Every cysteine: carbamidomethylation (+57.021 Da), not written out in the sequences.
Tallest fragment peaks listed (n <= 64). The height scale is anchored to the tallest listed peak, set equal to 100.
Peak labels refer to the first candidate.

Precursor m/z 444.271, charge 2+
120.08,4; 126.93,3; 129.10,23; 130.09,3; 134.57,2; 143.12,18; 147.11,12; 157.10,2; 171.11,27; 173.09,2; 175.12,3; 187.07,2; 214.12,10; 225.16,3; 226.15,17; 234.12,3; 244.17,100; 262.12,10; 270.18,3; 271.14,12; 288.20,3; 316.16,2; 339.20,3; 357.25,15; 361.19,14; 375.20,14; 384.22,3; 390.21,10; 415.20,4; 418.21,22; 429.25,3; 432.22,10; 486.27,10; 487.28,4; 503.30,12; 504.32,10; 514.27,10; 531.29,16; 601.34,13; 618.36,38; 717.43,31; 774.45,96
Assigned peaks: 244.17 (y2), 774.45 (y7), 618.36 (y5), 717.43 (y6), 171.11 (b2), 129.10 (y1-H2O), 418.21 (int. GVNF), 143.12 (a2), 226.15 (y2-H2O), 531.29 (b5), 357.25 (y3), 361.19 (int. VNF), 375.20 (int. NFL), 601.34 (y5-NH3), 147.11 (y1), 271.14 (int. GVN), 503.30 (a5), 262.12 (int. NF), 214.12 (int. VN), 514.27 (b5-NH3), 504.32 (y4), 120.08 (imm(F)), 270.18 (b3), 130.09 (y1-NH3), 234.12 (int. NF-CO), 384.22 (b4), 157.10 (int. GV)
Interpretation: LGVNFLPK
P(correct): 99%
Next best: none in contention
Formula: C43H70N10O10; Calculated mass: 886.5276 Da; Backbone bonds with an ion: 7 of 7; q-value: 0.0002; Stretches of unproven order: none

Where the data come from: For digestion, trypsin was used. The peptide ions were fragmented by HCD.